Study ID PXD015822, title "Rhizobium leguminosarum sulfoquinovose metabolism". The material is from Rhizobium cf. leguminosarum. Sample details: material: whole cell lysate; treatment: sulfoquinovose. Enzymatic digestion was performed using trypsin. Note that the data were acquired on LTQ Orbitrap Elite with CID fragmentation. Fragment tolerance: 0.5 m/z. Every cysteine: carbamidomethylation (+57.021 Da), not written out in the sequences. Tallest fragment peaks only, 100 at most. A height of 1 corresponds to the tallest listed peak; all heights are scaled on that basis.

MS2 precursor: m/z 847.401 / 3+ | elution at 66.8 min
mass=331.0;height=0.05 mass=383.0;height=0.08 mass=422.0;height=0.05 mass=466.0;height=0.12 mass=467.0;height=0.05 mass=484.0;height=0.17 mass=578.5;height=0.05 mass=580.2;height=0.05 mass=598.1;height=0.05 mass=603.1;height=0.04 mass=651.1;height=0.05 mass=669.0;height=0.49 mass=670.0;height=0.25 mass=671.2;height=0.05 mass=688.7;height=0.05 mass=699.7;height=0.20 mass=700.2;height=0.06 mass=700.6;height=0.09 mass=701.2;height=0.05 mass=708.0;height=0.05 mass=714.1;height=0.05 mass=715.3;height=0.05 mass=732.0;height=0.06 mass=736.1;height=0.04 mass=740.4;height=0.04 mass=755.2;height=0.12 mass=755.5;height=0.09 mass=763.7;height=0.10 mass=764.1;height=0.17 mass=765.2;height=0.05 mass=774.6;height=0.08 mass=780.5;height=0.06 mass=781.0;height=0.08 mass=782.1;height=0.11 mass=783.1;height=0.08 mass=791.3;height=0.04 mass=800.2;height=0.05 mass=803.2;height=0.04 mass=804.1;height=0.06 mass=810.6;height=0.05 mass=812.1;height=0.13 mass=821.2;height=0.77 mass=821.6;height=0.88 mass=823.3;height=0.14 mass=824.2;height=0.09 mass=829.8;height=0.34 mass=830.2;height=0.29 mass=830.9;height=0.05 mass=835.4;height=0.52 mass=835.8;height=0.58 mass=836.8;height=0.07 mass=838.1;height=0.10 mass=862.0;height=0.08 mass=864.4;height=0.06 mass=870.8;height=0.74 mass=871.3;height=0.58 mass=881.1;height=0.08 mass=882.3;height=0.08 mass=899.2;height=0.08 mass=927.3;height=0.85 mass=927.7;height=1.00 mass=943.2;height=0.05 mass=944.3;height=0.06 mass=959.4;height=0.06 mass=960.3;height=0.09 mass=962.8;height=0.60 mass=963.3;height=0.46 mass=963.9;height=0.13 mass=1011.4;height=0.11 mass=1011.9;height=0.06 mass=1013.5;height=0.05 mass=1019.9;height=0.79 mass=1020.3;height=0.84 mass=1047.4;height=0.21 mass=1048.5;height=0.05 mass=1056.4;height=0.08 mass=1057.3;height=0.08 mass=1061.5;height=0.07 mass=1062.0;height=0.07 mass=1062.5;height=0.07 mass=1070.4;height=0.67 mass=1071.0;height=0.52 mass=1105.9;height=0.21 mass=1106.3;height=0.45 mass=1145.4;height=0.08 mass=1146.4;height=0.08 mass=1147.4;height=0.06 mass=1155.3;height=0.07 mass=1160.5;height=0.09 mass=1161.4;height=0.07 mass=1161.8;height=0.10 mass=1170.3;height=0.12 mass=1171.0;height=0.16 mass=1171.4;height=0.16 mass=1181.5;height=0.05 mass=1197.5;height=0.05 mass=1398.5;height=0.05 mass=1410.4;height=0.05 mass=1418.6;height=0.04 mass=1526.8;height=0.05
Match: EAEATNALVDQGADVITCHVDSPK
Certainty: 0.99
Mods: only the fixed ones; Bond coverage: 11 of 23; Residues the ladder does not order: E1-A2, G12-V15, I16-K24
Identified fragments: 927.7 [y17++]; 821.6 [y15++]; 1020.3 [y19++]; 870.8 [y16++]; 1070.4 [y20++]; 962.8 [y18++]; 1106.3 [y21++]; 699.7 [y13++]; 764.1 [y14++]; 1171.0 [y22++]; 1161.8 [y22-H2O++]; 862.0 [y16-H2O++]; 781.0 [y22+++]; 1056.4 [y9+]; 1526.8 [y14+]